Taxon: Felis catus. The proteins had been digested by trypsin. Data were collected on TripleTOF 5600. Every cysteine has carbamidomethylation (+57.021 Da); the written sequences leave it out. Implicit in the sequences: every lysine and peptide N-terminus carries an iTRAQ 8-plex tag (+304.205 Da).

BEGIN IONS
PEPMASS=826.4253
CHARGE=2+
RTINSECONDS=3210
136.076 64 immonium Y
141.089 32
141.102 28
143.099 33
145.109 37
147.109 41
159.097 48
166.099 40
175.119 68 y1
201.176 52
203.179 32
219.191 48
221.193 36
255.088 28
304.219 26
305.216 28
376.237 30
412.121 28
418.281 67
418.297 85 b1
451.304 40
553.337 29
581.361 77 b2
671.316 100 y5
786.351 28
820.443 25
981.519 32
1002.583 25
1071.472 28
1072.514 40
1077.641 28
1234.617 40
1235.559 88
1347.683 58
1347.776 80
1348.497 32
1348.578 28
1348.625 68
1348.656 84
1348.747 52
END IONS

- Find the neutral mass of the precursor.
  From (m/z − 1.00728) × 2 we get 1650.836 Da.

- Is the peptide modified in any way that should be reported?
  No, there is none to report.

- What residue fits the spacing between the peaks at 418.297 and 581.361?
  The interval measures 163.064 and matches tyrosine (Y), residue mass 163.063.

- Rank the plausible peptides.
  LYWVDAFYDR
Conf.: confident

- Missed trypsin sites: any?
  No missed sites.